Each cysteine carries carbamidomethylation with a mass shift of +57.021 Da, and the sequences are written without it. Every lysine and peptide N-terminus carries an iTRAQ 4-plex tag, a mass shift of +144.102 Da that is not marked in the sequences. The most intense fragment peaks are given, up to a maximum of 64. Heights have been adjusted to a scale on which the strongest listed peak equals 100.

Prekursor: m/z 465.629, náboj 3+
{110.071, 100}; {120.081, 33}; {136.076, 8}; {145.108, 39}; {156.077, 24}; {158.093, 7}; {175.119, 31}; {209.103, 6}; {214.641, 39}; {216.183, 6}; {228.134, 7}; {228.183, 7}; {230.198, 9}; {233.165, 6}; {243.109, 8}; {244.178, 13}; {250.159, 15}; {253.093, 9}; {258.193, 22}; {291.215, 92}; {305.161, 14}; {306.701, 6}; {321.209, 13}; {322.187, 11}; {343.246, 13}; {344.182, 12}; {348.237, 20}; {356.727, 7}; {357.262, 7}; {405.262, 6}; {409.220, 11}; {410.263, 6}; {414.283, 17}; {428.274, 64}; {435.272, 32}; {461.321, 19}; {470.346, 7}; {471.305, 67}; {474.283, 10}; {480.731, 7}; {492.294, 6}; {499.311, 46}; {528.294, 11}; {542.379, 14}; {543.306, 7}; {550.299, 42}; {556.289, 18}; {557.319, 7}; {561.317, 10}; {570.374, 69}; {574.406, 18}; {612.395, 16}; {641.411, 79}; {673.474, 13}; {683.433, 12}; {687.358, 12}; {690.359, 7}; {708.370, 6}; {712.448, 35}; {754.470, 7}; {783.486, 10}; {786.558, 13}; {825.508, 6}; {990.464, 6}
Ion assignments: 291.215 [y1+], 428.274 [y2+], 214.641 [y2++], 499.311 [y3+], 250.159 [y3++], 612.395 [y4+], 306.701 [y4++], 683.433 [y5+], 754.470 [y6+], 825.508 [y7+], 244.178 [b1+], 343.246 [b2+], 414.283 [b3+], 471.305 [b4+], 570.374 [b5+], 641.411 [b6+], 712.448 [b7+], 783.486 [b8+], 410.263 [y2-H2O+], 216.183 [a1+], 542.379 [a5+], 209.103 [internal-AH], 228.134 [internal-VAG], 322.187 [internal-LAH], 110.071 [immonium H], 145.108 [cleaved tag]
Suggested sequence: VVAGVAAALAHK
Match confidence: near certain, 99%
Calculated mass: 1393.8649 Da
Matched intensity: 61%
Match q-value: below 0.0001
Observed mass: 1393.865 Da
Residues whose order the peaks leave open: none

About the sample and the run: The origin of the sample is Mus musculus. Experimental condition: material: sperm; itraq mix: Cmtm4 knockout and wild type. Proteins were proteolysed with trypsin. MS/MS acquired on Q Exactive.